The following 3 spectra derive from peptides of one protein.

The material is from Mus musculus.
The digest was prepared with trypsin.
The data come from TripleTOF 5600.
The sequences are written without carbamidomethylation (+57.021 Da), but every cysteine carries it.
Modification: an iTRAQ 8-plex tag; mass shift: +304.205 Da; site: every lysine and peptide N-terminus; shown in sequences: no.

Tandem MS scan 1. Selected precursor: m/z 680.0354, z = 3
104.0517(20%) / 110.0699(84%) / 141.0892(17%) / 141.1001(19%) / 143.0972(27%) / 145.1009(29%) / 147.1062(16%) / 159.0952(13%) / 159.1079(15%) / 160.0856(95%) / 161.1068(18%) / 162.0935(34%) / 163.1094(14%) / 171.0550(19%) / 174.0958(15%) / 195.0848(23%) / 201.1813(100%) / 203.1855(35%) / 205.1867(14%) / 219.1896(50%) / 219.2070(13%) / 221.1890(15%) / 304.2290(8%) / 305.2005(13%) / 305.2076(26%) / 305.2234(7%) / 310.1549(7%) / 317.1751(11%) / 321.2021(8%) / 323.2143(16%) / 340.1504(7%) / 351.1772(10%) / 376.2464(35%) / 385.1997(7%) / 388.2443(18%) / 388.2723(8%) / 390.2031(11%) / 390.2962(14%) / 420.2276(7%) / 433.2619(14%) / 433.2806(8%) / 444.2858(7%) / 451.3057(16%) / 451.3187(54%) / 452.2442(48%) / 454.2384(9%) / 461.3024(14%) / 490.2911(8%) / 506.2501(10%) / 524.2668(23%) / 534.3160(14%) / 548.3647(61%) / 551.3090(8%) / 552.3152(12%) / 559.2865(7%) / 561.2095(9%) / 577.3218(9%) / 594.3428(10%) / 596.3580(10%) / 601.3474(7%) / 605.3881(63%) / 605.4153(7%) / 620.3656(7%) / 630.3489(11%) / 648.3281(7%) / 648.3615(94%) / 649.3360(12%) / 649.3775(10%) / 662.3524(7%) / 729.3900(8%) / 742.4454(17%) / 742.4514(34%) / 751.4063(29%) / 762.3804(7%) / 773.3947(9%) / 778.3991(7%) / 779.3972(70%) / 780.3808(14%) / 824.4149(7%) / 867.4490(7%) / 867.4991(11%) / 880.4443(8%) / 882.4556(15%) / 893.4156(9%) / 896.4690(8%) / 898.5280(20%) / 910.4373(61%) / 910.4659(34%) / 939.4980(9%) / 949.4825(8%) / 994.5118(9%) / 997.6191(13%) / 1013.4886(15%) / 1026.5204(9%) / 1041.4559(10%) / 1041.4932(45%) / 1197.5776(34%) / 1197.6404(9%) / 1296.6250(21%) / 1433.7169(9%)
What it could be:
  AGTNMMMVGVHGPK - 0.99
Fragment assignments: 451.3187 y1, 548.3647 y2, 605.3881 y3, 742.4514 y4, 898.5280 y6, 997.6191 y7, 630.3489 y9²⁺, 376.2464 b1, 534.3160 b3, 648.3615 b4, 779.3972 b5, 910.4373 b6, 1041.4932 b7, 1197.5776 b9, 1296.6250 b10, 1433.7169 b11, 762.3804 b5-NH3, 893.4156 b6-NH3, 620.3656 a4, 751.4063 a5, 1013.4886 a7, 351.1772 int GVHG, 104.0517 immonium M, 110.0699 immonium H

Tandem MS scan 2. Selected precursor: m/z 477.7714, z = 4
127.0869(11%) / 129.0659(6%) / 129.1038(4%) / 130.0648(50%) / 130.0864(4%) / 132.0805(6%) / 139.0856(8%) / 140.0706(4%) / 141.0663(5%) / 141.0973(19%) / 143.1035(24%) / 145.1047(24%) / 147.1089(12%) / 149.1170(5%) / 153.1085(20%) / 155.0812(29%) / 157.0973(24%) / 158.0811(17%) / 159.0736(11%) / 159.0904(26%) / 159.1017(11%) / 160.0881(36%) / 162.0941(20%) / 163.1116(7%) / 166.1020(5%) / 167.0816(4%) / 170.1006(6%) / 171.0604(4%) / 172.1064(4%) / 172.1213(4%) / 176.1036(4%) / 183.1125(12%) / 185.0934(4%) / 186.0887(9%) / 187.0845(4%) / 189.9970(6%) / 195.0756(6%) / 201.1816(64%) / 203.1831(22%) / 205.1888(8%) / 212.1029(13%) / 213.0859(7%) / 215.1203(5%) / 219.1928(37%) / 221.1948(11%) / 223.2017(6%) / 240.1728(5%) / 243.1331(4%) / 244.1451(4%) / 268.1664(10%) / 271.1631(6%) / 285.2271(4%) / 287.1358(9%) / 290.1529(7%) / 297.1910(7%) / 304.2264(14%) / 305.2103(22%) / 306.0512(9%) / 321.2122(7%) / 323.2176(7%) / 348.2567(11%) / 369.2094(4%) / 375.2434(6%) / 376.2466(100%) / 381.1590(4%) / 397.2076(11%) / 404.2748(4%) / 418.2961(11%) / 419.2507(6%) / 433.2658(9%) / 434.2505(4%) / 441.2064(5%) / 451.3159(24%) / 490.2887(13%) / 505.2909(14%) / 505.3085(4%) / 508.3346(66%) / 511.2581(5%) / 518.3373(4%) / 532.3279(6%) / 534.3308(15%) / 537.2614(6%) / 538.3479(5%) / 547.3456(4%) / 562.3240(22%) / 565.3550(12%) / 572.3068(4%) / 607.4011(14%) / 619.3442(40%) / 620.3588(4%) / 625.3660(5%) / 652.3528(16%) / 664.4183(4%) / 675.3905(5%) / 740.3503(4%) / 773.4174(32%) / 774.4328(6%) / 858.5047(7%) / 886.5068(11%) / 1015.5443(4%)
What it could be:
  AWGPGLETGQVGK - 0.99
Fragment assignments: 451.3159 y1, 508.3346 y2, 607.4011 y3, 376.2466 b1, 562.3240 b2, 619.3442 b3, 773.4174 b5, 886.5068 b6, 1015.5443 b7, 534.3308 a2, 858.5047 a6, 212.1029 int GPG, 397.2076 int PGLE, 159.0904 immonium W, 305.2103 cleaved tag

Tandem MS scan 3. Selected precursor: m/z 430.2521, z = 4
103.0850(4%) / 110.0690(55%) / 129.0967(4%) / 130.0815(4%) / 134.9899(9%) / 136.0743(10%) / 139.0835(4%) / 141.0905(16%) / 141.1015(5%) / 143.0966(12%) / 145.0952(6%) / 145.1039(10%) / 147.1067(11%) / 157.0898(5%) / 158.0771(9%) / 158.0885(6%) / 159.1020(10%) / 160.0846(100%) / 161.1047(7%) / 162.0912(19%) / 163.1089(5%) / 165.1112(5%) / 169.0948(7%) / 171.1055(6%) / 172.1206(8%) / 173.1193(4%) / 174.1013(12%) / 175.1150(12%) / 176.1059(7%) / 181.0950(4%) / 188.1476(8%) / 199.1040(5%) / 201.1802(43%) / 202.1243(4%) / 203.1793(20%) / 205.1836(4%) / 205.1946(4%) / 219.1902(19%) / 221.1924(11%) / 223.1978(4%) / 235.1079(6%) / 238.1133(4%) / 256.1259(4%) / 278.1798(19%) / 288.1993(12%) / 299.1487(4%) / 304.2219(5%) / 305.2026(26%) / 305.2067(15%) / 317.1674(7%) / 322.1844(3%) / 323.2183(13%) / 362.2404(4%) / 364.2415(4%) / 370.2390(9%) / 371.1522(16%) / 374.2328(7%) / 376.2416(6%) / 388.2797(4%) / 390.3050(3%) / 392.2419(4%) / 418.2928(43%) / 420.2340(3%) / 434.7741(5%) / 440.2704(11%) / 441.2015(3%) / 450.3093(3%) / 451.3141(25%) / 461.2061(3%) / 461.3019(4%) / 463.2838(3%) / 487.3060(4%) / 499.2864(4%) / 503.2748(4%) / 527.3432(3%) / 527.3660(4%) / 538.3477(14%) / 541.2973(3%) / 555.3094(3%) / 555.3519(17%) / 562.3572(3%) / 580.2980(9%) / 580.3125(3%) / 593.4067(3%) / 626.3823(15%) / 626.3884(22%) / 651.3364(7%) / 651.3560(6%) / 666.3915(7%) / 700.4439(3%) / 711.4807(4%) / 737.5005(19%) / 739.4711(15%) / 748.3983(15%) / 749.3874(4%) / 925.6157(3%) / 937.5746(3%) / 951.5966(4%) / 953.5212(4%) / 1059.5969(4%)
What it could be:
  IHALPTGDASK - 0.99
Fragment assignments: 451.3141 y1, 538.3477 y2, 418.2928 b1, 555.3519 b2, 278.1798 b2²⁺, 626.3884 b3, 739.4711 b4, 370.2390 b4²⁺, 937.5746 b6, 555.3094 b8²⁺, 390.3050 a1, 711.4807 a4, 256.1259 int PTG, 322.1844 int HAL, 371.1522 int PTGD, 110.0690 immonium H

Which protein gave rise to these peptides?
Filamin-C (Flnc, Q8VHX6).